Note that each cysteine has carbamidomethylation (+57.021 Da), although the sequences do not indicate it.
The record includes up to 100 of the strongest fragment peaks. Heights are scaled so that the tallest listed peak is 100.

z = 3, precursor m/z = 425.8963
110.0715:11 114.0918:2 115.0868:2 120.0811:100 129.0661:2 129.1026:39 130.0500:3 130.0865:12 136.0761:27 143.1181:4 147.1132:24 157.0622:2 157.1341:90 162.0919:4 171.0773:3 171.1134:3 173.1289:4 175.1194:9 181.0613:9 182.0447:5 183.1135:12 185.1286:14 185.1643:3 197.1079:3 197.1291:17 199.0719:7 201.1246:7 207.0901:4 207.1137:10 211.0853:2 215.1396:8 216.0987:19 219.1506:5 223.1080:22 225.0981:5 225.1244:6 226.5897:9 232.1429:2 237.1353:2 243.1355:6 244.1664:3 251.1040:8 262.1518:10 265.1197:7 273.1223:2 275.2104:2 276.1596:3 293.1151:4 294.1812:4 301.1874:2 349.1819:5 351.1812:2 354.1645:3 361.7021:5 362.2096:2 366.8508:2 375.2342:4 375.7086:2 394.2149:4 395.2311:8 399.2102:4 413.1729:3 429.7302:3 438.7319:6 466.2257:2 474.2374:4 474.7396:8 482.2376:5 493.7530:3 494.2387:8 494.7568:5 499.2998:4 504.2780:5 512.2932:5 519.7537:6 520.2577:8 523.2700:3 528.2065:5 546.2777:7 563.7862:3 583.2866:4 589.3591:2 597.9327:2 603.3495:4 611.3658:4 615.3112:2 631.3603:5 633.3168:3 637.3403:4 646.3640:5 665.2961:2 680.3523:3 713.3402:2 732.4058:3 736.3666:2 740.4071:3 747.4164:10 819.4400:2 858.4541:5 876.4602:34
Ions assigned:
| m/z | ion |
|---|---|
| 147.1132 | y1 |
| 294.1812 | y2 |
| 395.2311 | y3 |
| 631.3603 | y5 |
| 732.4058 | y6 |
| 819.4400 | y7 |
| 876.4602 | y8 |
| 438.7319 | y8 2+ |
| 546.2777 | y10 2+ |
| 185.1286 | b2 |
| 129.1026 | y1-H2O |
| 130.0865 | y1-NH3 |
| 858.4541 | y8-H2O |
| 429.7302 | y8-H2O 2+ |
| 493.7530 | y9-H2O 2+ |
| 157.1341 | a2 |
| 244.1664 | a3 |
| 173.1289 | int IS-CO |
| 183.1135 | int IS-H2O |
| 201.1246 | int IS |
| 216.0987 | int SQ |
| 237.1353 | int HV |
| 273.1223 | int SQG |
| 110.0715 | imm. H |
| 120.0811 | imm. F |
Peptide call: AISQGSTHVTFK
How sure: 99%
Modifications: none | Cleavages seen: 8 of 11 | Precursor neutral mass: 1274.667 Da | Stretches of unproven order: A1-I2, S3-Q4, H8-V9

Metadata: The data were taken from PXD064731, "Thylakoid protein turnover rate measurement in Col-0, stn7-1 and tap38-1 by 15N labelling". Organism: Arabidopsis thaliana. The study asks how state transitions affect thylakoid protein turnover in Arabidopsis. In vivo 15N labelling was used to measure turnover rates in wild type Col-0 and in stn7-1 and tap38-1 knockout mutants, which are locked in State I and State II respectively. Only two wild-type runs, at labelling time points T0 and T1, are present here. Sample conditions: strain: Col-0; genotype: wild type; treatment: 15N metabolic labelling. The digest was prepared with trypsin. Acquisition: HCD on Orbitrap Exploris 240.